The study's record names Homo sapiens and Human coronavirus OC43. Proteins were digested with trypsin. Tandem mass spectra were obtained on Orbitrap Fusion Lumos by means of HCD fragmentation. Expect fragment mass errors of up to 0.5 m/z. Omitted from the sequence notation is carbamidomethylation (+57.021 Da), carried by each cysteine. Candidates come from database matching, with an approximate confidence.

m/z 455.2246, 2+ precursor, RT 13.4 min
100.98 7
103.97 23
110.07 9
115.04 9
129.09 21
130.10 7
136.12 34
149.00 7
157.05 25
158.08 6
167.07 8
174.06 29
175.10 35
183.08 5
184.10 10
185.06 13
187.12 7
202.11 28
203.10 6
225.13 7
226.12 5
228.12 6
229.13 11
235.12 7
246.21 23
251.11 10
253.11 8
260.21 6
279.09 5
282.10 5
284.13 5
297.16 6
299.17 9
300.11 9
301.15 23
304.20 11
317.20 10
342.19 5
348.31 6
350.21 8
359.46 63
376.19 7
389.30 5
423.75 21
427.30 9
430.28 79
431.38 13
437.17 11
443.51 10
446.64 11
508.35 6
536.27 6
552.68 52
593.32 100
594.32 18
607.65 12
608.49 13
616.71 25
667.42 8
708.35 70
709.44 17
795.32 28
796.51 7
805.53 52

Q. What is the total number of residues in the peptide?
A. The peptide is 8 residues long.

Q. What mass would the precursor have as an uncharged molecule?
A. Result 908.435 Da; calc: (m/z − 1.00728) × 2.

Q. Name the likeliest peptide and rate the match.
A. NSDYAIAR (high)

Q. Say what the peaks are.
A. 136.12 = imm Y, 157.05 = y1-H2O+, 174.06 = a2+, 175.10 = y1+, 184.10 = b2-H2O+, 185.06 = b2-NH3+, 202.11 = b2+, 228.12 = y2-H2O+, 229.13 = y2-NH3+, 246.21 = y2+, 297.16 = y5++, 299.17 = b3-H2O+, 300.11 = b3-NH3+, 317.20 = b3+, 342.19 = y3-NH3+, 430.28 = y4+, 431.38 = y4+ isotope, 593.32 = y5+, 594.32 = y5+ isotope, 708.35 = y6+, 709.44 = y6+ isotope, 795.32 = y7+, 796.51 = y7+ isotope

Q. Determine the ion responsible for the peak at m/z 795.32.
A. m/z 795.32, ion y7+, the last 7 residues (SDYAIAR), charge 1+.

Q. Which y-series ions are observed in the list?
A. y1, y2, y4, y5, y6 and y7.